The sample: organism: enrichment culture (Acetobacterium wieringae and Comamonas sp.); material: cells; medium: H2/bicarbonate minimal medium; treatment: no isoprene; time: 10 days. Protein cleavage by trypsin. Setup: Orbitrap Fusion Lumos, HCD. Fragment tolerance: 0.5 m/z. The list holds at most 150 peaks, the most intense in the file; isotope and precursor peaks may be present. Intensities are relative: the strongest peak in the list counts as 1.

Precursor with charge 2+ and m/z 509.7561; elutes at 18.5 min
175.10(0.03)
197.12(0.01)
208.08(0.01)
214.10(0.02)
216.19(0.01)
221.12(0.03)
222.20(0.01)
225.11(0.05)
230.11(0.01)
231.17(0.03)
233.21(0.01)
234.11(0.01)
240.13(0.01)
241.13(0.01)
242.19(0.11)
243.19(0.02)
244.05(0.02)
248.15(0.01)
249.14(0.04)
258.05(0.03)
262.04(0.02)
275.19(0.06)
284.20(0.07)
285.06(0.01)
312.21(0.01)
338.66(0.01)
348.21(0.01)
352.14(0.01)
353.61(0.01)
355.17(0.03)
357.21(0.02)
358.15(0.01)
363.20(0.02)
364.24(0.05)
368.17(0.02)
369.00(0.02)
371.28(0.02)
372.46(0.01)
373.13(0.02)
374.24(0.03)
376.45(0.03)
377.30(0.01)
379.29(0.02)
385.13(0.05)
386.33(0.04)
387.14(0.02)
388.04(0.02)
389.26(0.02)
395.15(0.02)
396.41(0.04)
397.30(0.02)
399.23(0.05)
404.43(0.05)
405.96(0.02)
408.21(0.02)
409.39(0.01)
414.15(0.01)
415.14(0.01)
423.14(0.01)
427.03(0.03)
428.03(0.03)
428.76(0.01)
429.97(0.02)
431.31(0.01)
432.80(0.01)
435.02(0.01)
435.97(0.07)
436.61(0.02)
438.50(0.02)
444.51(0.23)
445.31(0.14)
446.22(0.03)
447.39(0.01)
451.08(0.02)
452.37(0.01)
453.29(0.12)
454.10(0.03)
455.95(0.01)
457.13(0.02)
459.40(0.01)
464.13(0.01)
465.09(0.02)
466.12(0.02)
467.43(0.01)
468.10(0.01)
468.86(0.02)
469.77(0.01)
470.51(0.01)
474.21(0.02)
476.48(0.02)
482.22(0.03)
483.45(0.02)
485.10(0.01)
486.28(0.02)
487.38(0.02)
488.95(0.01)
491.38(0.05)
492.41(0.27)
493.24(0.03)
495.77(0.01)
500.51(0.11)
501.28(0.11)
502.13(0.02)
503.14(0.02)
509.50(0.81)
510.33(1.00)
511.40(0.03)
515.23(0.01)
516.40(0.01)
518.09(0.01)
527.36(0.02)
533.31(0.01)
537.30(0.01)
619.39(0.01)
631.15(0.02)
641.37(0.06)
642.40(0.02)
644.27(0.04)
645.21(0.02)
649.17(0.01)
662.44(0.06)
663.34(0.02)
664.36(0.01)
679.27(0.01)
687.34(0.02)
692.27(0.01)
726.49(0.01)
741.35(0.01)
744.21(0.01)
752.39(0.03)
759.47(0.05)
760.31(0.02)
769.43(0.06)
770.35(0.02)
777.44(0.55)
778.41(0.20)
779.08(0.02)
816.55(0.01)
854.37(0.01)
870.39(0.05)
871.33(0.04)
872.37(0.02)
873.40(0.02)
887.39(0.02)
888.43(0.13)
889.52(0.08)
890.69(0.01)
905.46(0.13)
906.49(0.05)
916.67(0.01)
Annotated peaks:
777.44  y6+
778.41  y6+ M+1
888.43  y7-NH3+
905.46  y7+
453.29  y7++
242.19  b2+
889.52  y7-NH3+ M+1
662.44  y5+
275.19  y2+
225.11  b2-NH3+
404.43  y3+
759.47  y6-H2O+
906.49  y7+ M+1
663.34  y5+ M+1
486.28  b4+
357.21  b3+
533.31  y4+
Peptide: LQDEEEKK [very high, 99%]
Modifications: none; Chemical formula: C42H71N11O18; Bonds covered: 6 of 7; Measured neutral mass: 1017.498 Da; Residues the ladder does not order: none